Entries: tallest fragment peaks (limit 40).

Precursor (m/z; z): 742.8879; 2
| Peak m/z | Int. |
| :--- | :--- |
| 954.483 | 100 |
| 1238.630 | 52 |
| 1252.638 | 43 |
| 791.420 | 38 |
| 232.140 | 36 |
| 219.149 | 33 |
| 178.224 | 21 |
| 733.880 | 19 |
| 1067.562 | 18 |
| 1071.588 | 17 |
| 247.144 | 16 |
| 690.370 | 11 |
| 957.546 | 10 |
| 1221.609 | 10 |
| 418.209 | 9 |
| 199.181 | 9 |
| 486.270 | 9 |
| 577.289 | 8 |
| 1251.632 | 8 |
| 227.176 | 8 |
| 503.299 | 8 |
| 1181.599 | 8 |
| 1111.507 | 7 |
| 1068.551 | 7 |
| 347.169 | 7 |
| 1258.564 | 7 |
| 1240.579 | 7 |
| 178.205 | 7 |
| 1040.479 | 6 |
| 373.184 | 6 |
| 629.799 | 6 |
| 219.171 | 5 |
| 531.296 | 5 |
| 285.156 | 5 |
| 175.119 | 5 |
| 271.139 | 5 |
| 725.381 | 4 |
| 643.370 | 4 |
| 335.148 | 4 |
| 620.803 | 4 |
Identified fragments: 175.119 -> y1 +R, 335.148 -> y2 +C(cam), 577.289 -> y3 +K(gg), 690.370 -> y4 +L, 791.420 -> y5 +T, 954.483 -> y6 +Y, 1067.562 -> y7 +I, 1181.599 -> y8 +N, 1238.630 -> y9 +G, 247.144 -> b2 +FV, 418.209 -> b4 +GN, 531.296 -> b5 +I, 1221.609 -> y9-NH3, 219.149 -> a2, 503.299 -> a5, 733.880 -> parent-H2O++, 271.139 -> int VGN, 285.156 -> int GNI
Best match: FVGNIYTLK(gg)C(cam)R
Assignment confidence: firm
Mods: a diglycine remnant of ubiquitin on K9 and carbamidomethylation on C10 | Calculated monoisotopic mass: 1483.7606 Da | Mass error: +0.5 ppm | Matched intensity: 60% | Bond coverage: 9 of 10 | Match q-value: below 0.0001 | From protein: Protein Wiz (WIZ, O95785) | Position in protein: 1589-1599 | Taxon: Homo sapiens | Order not fixed by the main ion series: F1-V2

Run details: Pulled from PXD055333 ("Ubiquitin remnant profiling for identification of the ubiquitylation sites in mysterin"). Sample organism: Homo sapiens. Experimental condition: strain: HEK293T; material: cells; extract: K-ε-GG ubiquitin remnant peptide enrichment. Digestion of the proteins employed trypsin. Mass spectrometer Orbitrap Fusion Lumos, fragmentation HCD.